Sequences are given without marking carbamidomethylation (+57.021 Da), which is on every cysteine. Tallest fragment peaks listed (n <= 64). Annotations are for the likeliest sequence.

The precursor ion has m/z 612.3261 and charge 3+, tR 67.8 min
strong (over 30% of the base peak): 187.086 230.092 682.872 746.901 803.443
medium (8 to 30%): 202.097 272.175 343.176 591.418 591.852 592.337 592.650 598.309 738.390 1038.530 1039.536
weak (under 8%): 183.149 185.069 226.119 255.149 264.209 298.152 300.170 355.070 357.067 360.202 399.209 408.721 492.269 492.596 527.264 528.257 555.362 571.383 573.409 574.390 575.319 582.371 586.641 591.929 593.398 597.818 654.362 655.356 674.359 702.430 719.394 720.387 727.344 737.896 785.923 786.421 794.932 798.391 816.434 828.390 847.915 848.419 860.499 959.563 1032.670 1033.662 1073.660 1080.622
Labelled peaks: 202.097 -> a1; 230.092 -> b1; 343.176 -> b2; 399.209 -> y3; 527.264 -> y4; 528.257 -> b4; 597.818 -> y10(2+); 598.309 -> y5; 654.362 -> y11(2+); 674.359 -> y12-17(2+); 682.872 -> y12(2+); 727.344 -> y6; 737.896 -> y13-18(2+); 738.390 -> y13-17(2+); 746.901 -> y13(2+); 794.932 -> y14-17(2+); 803.443 -> y14(2+); 828.390 -> y7; 1038.530 -> y9; 1039.536 -> y9 13C
Interpretation: (carb)-WLQGLRPLTEAQSHR (0.99)
Mods: carbamylation on the N-terminus
Chemical formula: C80H127N27O23
Calculated monoisotopic mass: 1833.9598 Da
Precursor mass error: -1.8 ppm
Explained intensity: 61%
Backbone bonds with an ion: 11 of 14
Protein match: Ral guanine nucleotide dissociation stimulator-like 2 (RGL2, O15211)
Protein positions: 491-505
Species: Homo sapiens

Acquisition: Organism(s): Homo sapiens. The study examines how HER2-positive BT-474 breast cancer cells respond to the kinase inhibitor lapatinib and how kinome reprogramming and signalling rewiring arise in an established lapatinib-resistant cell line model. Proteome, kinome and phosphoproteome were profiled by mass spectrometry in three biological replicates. The sample: strain: BT-474; material: cultured breast cancer cells; extract: full proteome, hydrophilic strong anion exchange fractionation; fraction: 3. The sample was digested using trypsin. Dissociation method: HCD.